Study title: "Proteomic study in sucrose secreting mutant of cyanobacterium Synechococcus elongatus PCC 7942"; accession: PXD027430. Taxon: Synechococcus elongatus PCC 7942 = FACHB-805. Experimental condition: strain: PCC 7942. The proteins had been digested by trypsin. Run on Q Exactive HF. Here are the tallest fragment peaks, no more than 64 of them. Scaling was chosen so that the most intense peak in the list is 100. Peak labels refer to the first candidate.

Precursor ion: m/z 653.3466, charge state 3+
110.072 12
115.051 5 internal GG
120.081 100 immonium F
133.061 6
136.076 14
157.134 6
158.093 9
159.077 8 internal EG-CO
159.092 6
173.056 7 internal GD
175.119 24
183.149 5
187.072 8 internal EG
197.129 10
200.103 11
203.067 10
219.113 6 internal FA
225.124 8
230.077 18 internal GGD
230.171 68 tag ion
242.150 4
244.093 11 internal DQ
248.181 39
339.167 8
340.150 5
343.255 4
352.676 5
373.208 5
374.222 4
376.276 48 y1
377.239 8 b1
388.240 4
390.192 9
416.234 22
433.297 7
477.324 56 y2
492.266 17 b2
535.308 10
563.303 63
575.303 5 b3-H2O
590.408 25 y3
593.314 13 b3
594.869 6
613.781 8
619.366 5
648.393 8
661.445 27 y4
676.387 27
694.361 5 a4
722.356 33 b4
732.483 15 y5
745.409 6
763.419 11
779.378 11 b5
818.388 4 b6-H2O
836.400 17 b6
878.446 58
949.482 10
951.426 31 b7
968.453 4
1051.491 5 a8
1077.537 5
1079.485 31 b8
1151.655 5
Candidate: [TMT6plex]-FDTEGGDQFAALTK[TMT6plex]
Confidence: 0.99
Chemical formula: C82[13C]8H138N18[15N]2O28 | Mass error: -1.0 ppm | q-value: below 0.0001 | Stretches of unproven order: none